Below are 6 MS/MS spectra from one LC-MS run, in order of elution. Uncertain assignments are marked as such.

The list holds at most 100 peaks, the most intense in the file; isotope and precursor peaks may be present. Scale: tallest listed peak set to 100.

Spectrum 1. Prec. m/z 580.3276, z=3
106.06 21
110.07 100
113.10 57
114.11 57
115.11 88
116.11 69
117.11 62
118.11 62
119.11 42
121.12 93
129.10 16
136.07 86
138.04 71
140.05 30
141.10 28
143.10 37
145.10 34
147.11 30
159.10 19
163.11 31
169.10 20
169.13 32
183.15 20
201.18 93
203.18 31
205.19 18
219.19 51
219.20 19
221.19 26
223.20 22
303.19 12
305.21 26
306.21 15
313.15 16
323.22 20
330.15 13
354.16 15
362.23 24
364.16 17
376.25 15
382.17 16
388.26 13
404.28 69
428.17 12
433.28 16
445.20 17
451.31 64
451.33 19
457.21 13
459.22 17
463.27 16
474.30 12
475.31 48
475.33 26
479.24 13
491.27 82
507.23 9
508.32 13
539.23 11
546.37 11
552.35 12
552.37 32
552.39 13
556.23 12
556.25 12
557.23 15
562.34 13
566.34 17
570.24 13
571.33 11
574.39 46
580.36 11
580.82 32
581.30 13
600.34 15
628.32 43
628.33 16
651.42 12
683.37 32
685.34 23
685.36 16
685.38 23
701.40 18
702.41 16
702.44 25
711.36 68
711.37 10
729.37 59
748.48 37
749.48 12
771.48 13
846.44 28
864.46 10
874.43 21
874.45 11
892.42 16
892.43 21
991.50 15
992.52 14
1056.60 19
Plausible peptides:
  (+304.21)-GEHTYVPVTK(+304.21) (0.85)
Modified residues: an iTRAQ 8-plex tag on the N-terminus and an iTRAQ 8-plex tag on K10; Elemental formula: C65[13C]14H127N19[15N]2O22; Calculated monoisotopic mass: 1737.9875 Da; Precursor mass error: -15.2 ppm; Matched intensity: 41%; Cleavages seen: 9 of 9; Residues whose order the peaks leave open: none
Annotation:
m/z 451.31: y_1+
m/z 552.37: y_2+
m/z 651.42: y_3+
m/z 748.48: y_4+
m/z 362.23: b_1+
m/z 491.27: b_2+
m/z 628.33: b_3+
m/z 729.37: b_4+
m/z 892.43: b_5+
m/z 991.50: b_6+
m/z 711.37: b_4-H2O+
m/z 874.43: b_5-H2O+
m/z 463.27: a_2+
m/z 600.34: a_3+
m/z 110.07: Imm-H
m/z 136.07: Imm-Y
m/z 305.21: cleaved tag
m/z 113.10: tag reporter
m/z 114.11: tag reporter
m/z 115.11: tag reporter
m/z 116.11: tag reporter
m/z 117.11: tag reporter
m/z 118.11: tag reporter
m/z 119.11: tag reporter
m/z 121.12: tag reporter
m/z 749.48: y_4+ iso1
m/z 992.52: b_6+ iso1

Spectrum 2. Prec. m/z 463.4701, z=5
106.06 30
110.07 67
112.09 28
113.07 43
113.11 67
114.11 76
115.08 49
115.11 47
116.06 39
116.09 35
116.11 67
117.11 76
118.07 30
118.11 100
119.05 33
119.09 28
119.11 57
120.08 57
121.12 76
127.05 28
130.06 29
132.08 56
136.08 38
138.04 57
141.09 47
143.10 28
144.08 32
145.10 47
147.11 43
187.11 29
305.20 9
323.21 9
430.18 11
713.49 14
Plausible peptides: none found

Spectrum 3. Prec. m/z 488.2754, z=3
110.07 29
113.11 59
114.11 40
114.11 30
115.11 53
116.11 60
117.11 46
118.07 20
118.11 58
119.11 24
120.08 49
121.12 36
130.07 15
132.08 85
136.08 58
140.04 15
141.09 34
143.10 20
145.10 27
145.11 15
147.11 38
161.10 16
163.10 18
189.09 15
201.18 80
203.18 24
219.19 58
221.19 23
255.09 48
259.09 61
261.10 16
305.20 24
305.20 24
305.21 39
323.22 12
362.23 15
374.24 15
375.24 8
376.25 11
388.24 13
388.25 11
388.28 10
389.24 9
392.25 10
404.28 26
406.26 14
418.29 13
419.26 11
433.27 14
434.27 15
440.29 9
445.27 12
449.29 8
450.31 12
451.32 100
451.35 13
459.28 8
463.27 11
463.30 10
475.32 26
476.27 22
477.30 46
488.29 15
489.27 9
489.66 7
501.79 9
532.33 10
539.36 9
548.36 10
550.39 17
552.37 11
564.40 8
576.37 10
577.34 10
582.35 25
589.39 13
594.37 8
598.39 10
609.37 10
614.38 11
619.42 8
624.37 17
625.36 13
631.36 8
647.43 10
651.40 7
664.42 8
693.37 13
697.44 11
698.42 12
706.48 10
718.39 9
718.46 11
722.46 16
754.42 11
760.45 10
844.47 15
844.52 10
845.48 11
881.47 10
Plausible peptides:
  (+304.21)-TAFEQMK(+304.21) (0.60)
Annotation:
m/z 451.32: y_1+
m/z 582.35: y_2+
m/z 406.26: b_1+
m/z 477.30: b_2+
m/z 624.37: b_3+
m/z 881.47: b_5+
m/z 459.28: b_2-H2O+
m/z 305.21: cleaved tag
m/z 113.11: tag reporter
m/z 114.11: tag reporter
m/z 114.11: tag reporter
m/z 115.11: tag reporter
m/z 116.11: tag reporter
m/z 117.11: tag reporter
m/z 118.11: tag reporter
m/z 119.11: tag reporter
m/z 121.12: tag reporter

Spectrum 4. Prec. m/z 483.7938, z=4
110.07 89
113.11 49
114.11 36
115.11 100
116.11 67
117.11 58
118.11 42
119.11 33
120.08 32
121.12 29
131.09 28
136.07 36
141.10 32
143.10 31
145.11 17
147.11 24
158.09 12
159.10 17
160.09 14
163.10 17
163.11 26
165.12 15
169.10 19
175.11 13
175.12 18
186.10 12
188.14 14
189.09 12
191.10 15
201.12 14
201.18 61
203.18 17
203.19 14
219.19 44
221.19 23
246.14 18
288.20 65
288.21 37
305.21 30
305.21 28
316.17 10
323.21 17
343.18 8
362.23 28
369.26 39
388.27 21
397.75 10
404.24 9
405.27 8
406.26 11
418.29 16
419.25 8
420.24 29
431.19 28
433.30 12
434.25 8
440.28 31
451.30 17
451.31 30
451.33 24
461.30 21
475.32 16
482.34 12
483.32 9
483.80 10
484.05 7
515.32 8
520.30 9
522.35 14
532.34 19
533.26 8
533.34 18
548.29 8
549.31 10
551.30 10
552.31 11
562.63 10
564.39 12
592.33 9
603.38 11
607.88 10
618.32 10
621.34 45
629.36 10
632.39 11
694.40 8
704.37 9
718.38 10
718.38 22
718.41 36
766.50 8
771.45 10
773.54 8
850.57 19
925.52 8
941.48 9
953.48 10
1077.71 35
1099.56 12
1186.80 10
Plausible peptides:
  (+304.21)-K(+304.21)LINHPAFDLR (0.45)
Annotation:
m/z 288.20: y_2+
m/z 621.34: y_5+
m/z 718.38: y_6+
m/z 369.26: b_1++
m/z 850.57: b_2+
m/z 1077.71: b_4+
m/z 607.88: b_5++
m/z 158.09: y_1-NH3+
m/z 533.26: y_4-NH3+
m/z 110.07: Imm-H
m/z 305.21: cleaved tag
m/z 113.11: tag reporter
m/z 114.11: tag reporter
m/z 115.11: tag reporter
m/z 116.11: tag reporter
m/z 117.11: tag reporter
m/z 118.11: tag reporter
m/z 119.11: tag reporter
m/z 121.12: tag reporter

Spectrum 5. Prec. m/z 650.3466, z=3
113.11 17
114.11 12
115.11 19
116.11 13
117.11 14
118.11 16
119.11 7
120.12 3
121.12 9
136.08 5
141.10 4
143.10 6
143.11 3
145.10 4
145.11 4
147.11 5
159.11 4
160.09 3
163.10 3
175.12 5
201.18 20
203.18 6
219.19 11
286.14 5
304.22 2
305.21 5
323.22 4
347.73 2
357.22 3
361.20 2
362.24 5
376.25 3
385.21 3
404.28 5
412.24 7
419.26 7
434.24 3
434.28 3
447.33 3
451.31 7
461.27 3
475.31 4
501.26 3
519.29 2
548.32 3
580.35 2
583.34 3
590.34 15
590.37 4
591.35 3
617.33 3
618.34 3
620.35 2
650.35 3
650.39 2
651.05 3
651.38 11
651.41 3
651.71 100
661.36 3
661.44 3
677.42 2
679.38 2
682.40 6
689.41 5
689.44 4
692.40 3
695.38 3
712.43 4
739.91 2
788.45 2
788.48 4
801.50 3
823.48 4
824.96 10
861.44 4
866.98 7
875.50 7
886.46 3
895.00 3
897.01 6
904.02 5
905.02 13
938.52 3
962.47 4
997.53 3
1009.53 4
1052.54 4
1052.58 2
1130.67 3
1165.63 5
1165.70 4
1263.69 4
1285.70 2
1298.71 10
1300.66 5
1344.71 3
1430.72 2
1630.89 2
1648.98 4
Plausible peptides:
  (+304.21)-NPPVYITENGVAQSR (0.45)
Annotation:
m/z 175.12: y_1+
m/z 617.33: y_6+
m/z 419.26: b_1+
m/z 712.43: b_4+
m/z 136.08: Imm-Y
m/z 113.11: tag reporter
m/z 114.11: tag reporter
m/z 115.11: tag reporter
m/z 116.11: tag reporter
m/z 117.11: tag reporter
m/z 118.11: tag reporter
m/z 119.11: tag reporter
m/z 120.12: tag reporter
m/z 121.12: tag reporter

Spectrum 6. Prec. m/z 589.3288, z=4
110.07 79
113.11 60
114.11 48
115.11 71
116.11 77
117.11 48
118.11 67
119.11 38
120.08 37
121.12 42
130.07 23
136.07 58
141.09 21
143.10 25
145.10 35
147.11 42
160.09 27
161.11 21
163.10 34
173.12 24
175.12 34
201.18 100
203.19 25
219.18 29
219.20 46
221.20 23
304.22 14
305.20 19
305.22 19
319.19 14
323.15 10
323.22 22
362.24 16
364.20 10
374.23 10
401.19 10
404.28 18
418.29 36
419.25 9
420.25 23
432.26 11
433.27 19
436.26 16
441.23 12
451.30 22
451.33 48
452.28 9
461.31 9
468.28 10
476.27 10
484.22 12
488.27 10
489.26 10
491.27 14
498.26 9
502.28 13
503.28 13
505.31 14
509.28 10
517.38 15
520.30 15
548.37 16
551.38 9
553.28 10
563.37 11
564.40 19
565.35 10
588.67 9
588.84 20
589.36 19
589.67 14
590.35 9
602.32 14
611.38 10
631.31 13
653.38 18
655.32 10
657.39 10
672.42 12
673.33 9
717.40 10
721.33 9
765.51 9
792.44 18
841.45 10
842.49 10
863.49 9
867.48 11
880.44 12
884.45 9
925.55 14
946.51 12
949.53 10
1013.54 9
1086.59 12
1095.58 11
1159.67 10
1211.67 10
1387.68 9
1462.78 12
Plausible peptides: no peptide assigned

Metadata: Species of origin: Arachis hypogaea. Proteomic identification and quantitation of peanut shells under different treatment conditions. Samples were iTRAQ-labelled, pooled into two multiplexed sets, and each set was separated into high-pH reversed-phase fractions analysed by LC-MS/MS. The proteins had been digested by trypsin. Note that the instrument was TripleTOF 5600.